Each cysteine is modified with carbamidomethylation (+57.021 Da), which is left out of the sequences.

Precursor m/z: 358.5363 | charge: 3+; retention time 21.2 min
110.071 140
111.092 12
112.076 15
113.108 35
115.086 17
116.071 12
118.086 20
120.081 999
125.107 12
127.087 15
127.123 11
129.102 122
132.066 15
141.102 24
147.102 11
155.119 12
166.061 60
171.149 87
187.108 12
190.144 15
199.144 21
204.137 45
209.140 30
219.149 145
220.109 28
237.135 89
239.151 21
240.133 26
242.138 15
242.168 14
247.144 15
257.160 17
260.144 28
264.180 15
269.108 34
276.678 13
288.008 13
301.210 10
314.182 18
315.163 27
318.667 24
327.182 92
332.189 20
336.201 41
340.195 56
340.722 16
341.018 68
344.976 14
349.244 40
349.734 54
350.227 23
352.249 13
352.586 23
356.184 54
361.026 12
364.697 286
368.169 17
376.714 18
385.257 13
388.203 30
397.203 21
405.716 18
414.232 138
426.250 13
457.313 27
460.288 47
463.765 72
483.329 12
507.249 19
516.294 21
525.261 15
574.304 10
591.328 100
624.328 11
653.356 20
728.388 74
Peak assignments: 204.137 y2 | 332.189 y3 | 460.288 y4 | 591.328 y5 | 728.388 y6 | 364.697 y6++ | 414.232 y7++ | 463.765 y8++ | 247.144 b2 | 242.138 b4++ | 187.108 y2-NH3 | 314.182 y3-H2O | 315.163 y3-NH3 | 574.304 y5-NH3 | 356.184 y6-NH3++ | 405.716 y7-NH3++ | 219.149 a2 | 171.149 int. VV-CO | 199.144 int. VV | 209.140 int. VH-CO | 237.135 int. VH | 257.160 int. KQ | 260.144 int. MK | 269.108 int. HM | 336.201 int. VVH | 385.257 int. KQK | 388.203 int. MKQ | 397.203 int. HMK | 516.294 int. MKQK | 525.261 int. HMKQ | 110.071 immonium H | 120.081 immonium F
Putative peptide: FVVHMKQKG
P(correct): 99%
Elemental formula: C49H80N14O11S; Calculated mass: 1072.5852 Da; Error: +1.8 ppm; Matched intensity: 71%; From protein: Protein S100-A10 (S100A10, P60903); Residues: 87-95; Taxon: Homo sapiens; Measured neutral mass: 1072.587 Da; Stretches of unproven order: K8-G9

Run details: The sample under study is from Homo sapiens. Protease digestion: not performed. Mass spectrometer Orbitrap Exploris 480, fragmentation HCD.